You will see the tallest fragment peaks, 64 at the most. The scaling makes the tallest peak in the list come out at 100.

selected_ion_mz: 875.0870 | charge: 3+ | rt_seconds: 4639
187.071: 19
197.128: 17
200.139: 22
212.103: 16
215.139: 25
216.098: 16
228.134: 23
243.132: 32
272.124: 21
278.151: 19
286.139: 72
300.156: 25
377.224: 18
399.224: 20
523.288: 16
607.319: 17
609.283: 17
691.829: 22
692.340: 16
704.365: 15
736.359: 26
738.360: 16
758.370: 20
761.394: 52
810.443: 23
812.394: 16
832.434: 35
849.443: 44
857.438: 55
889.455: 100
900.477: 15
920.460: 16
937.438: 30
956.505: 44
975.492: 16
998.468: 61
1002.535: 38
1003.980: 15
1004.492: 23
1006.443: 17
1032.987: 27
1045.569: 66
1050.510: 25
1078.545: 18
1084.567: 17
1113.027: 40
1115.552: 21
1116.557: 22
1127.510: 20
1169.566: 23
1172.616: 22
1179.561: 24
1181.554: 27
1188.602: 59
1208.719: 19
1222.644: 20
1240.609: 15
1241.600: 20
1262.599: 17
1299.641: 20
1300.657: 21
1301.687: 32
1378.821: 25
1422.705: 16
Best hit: VGELC[+57.0215]DEDFEKLGELGAGNGGVVMK
Assignment confidence: firm, 99%
Alternatives: -
PTMs: carbamidomethylation on C5; Chemical formula: C111H179N29O40S2; Calculated mass: 2622.2306 Da; Precursor error: +3.3 ppm; Share of listed intensity explained: 35%; Precursor neutral mass: 2622.239 Da
What each peak is: y2 (278.151), b3 (286.139), internal GEL (300.156), y3 (377.224), b4 (399.224), y7 (704.365), y8 (761.394), y9 (832.434), y10 (889.455), y19++ (975.492), y11 (1002.535), y20++ (1032.987), y21++ (1113.027), y22++ (1169.566), y13 (1188.602), y24++ (1262.599), y14 (1301.687)

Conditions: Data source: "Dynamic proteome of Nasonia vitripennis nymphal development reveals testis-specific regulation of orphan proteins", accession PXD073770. Material from Nasonia vitripennis was analysed. Cleaved with trypsin. Note that the instrument was Q Exactive HF.